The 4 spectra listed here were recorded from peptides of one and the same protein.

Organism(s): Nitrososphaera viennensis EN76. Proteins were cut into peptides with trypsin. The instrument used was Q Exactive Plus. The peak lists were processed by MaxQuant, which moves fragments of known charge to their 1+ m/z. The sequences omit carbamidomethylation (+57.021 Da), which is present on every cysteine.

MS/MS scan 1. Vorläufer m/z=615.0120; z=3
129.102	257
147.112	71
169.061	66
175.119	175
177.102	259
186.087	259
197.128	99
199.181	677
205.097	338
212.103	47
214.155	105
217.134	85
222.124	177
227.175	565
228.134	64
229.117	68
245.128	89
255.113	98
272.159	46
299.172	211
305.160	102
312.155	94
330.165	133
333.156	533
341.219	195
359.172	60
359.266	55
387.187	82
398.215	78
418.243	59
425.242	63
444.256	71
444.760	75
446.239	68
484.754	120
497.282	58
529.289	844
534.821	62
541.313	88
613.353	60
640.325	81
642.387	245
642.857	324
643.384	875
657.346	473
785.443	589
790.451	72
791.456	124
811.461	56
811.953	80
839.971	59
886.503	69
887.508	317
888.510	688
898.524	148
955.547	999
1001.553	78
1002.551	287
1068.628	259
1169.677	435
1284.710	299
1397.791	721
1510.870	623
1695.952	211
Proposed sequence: FGQLLDTLGIKQPAWR - firm
Annotated peaks: y_1 at 175.119; a_2 at 177.102; int. GQ at 186.087; int. LL-CO at 199.181; b_2 at 205.097; int. LL at 227.175; int. LD at 229.117; int. TLG at 272.159; int. GQL at 299.172; a_3 at 305.160; int. LDT-H2O at 312.155; int. LDT at 330.165; b_3 at 333.156; int. DTLG at 387.187; a_4 at 418.243; b_4 at 446.239; y_4 at 529.289; y_9++ at 534.821; b_5-H2O at 541.313; y_5-NH3 at 640.325; y_11++ at 642.857; y_5 at 657.346; y_6 at 785.443; y_14-NH3++ at 811.461; y_15-NH3++ at 839.971; y_7 at 898.524; y_8 at 955.547; y_9 at 1068.628; y_10 at 1169.677; y_11 at 1284.710; y_12 at 1397.791; y_13 at 1510.870; y_15 at 1695.952

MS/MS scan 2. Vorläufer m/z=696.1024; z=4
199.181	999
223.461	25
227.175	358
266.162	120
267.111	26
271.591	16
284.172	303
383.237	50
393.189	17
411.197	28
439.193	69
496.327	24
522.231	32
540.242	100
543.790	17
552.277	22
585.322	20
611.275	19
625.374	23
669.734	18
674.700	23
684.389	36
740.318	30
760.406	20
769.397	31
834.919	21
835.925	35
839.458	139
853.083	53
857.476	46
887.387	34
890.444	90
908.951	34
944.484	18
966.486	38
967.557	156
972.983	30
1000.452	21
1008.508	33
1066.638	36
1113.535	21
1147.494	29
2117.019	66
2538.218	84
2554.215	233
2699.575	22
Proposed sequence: ILATEHTAEFMENNNVKDVELVHK - firm
Annotated peaks: a_2 at 199.181; b_2 at 227.175; y_2-H2O at 266.162; int. EH at 267.111; y_2 at 284.172; y_3 at 383.237; int. ATEH at 439.193; y_4 at 496.327; y_5 at 625.374; y_13-H2O++ at 760.406; y_13++ at 769.397; y_14++ at 834.919; y_7 at 839.458; b_9 at 966.486; y_8 at 967.557; y_16++ at 972.983; y_17++ at 1008.508; y_9 at 1066.638; b_10 at 1113.535; y_18 at 2117.019; y_22-NH3 at 2538.218

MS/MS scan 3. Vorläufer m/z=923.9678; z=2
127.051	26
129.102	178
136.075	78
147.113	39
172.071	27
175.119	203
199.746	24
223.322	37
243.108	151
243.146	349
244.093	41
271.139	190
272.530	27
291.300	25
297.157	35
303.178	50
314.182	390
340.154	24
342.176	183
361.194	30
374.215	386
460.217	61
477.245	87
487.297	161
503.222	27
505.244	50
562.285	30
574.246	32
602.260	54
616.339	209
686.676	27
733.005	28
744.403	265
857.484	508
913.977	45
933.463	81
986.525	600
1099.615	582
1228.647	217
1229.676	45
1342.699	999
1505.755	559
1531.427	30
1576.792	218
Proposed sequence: GGGVAYNELELQEIAQR - firm
Annotated peaks: imm Y at 136.075; b_3 at 172.071; y_1 at 175.119; a_4 at 243.146; int. NE at 244.093; b_4 at 271.139; y_2 at 303.178; a_5 at 314.182; b_5 at 342.176; y_3 at 374.215; a_6 at 477.245; y_4 at 487.297; b_6 at 505.244; b_7-NH3 at 602.260; y_5 at 616.339; y_6 at 744.403; y_7 at 857.484; y_8 at 986.525; y_9 at 1099.615; y_10 at 1228.647; y_11 at 1342.699; y_12 at 1505.755; y_13 at 1576.792

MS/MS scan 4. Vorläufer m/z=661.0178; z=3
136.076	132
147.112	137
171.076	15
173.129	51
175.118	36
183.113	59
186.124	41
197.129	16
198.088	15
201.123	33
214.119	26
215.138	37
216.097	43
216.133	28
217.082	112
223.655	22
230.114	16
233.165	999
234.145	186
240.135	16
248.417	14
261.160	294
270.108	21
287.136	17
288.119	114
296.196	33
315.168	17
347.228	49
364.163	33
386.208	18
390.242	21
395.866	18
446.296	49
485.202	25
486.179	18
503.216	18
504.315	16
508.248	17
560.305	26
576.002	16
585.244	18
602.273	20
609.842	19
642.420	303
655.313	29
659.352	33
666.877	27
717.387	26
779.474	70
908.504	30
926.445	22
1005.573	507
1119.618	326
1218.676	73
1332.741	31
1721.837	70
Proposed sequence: FLTDATNVNPEHPVVISK - firm
Annotated peaks: y_1 at 147.112; int. IS-CO at 173.129; int. IS-H2O at 183.113; int. NV-CO at 186.124; int. PV at 197.129; int. TN-H2O at 198.088; int. IS at 201.123; int. NV at 214.119; y_4-NH3++ at 215.138; int. TN at 216.097; y_2-H2O at 216.133; int. TD at 217.082; y_4++ at 223.655; a_2 at 233.165; y_2 at 234.145; b_2 at 261.160; int. TDA-H2O at 270.108; int. ATN at 287.136; int. TDA at 288.119; int. PVV at 296.196; int. TNV at 315.168; y_3 at 347.228; int. PEH at 364.163; y_7++ at 390.242; y_4 at 446.296; y_10++ at 560.305; y_11++ at 609.842; y_6 at 642.420; int. PEHPVV at 659.352; y_12++ at 666.877; y_13++ at 717.387; y_7 at 779.474; y_8 at 908.504; y_9 at 1005.573; y_10 at 1119.618; y_11 at 1218.676; y_12 at 1332.741

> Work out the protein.
Carbamoyl phosphate synthase arginine-specific large chain (carB, A0A060HEI9).

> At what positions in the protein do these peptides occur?
GGGVAYNELELQEIAQR (115-131), FGQLLDTLGIKQPAWR (617-632), FLTDATNVNPEHPVVISK (676-693), ILATEHTAEFMENNNVKDVELVHK (911-934).

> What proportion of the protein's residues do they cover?
They account for 75 of the protein's 1022 residues (7%).